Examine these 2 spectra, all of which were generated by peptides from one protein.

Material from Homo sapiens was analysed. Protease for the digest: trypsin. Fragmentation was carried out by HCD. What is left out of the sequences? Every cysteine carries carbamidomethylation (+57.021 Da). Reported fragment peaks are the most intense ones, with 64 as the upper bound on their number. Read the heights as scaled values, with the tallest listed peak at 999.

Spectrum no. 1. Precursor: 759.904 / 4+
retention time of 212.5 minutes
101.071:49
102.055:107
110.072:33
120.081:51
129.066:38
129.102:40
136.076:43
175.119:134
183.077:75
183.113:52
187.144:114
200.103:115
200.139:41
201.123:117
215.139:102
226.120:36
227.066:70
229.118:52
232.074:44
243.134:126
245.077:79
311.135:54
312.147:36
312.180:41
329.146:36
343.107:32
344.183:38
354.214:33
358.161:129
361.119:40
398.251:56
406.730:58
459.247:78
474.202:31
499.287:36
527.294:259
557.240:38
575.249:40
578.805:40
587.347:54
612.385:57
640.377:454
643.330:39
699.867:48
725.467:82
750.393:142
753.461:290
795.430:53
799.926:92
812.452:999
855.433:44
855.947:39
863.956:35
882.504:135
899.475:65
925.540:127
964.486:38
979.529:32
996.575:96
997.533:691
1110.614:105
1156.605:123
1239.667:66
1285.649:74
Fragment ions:
175.119  y(1)
312.180  y(2)
459.247  y(3)
587.347  y(4)
812.452  y(6)
406.730  y(6)^2+
925.540  y(7)
996.575  y(8)
1156.605  y(9)
578.805  y(9)^2+
1285.649  y(10)
643.330  y(10)^2+
699.867  y(11)^2+
750.393  y(12)^2+
799.926  y(13)^2+
863.956  y(14)^2+
899.475  y(15)^2+
398.251  b(3)
527.294  b(4)
640.377  b(5)
753.461  b(6)
882.504  b(7)
997.533  b(8)
1110.614  b(9)
1239.667  b(10)
795.430  y(6)-NH3
979.529  b(8)-H2O
612.385  a(5)
725.467  a(6)
183.113  internal-VT-H2O
187.144  internal-TL-CO
200.103  internal-AQ
201.123  internal-VT
215.139  internal-TL
226.120  internal-PQ
227.066  internal-ED-H2O
229.118  internal-DL
232.074  internal-CA
243.134  internal-EI
245.077  internal-ED
311.135  internal-EAQ-H2O
329.146  internal-EAQ
343.107  internal-ECA-H2O
344.183  internal-TLE
354.214  internal-PQK
358.161  internal-IED
361.119  internal-ECA
474.202  internal-LECA
101.071  Q immonium
102.055  E immonium
110.072  H immonium
120.081  F immonium
Proposed peptide: RIQEIIEDLEAQVTLECAIPQKFHR
Conf.: firm

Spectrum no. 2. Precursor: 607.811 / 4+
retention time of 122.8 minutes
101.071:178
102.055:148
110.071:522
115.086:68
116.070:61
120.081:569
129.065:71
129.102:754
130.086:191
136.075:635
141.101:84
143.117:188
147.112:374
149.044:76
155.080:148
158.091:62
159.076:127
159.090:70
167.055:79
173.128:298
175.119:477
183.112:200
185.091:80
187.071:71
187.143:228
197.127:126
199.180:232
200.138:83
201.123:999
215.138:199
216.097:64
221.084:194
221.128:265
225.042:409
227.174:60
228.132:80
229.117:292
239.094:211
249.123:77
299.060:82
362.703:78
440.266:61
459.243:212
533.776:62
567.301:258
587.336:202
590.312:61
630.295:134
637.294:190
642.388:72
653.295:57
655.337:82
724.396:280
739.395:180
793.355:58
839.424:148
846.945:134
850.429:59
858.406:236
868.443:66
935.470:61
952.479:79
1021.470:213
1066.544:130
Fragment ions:
175.119  y(1)
459.243  y(3)
587.336  y(4)
724.396  y(5)
362.703  y(5)^2+
839.424  y(6)
1066.544  y(8)
533.776  y(8)^2+
590.312  y(9)^2+
229.117  b(2)
858.406  b(7)
1021.470  b(8)
158.091  y(1)-NH3
935.470  y(7)-NH3
201.123  a(2)
199.180  internal-LI-CO
200.138  internal-IN-CO
227.174  internal-LI
228.132  internal-IN
102.055  E immonium
110.071  H immonium
120.081  F immonium
136.075  Y immonium
Proposed peptide: DLINRMDYVEINIDHKFHR
Conf.: firm

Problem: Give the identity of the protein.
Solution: Vigilin (HDLBP, Q00341).

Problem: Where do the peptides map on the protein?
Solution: DLINRMDYVEINIDHKFHR (430-448), RIQEIIEDLEAQVTLECAIPQKFHR (862-886).

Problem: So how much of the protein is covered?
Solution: They cover 3% of the protein, 44 of its 1268 residues.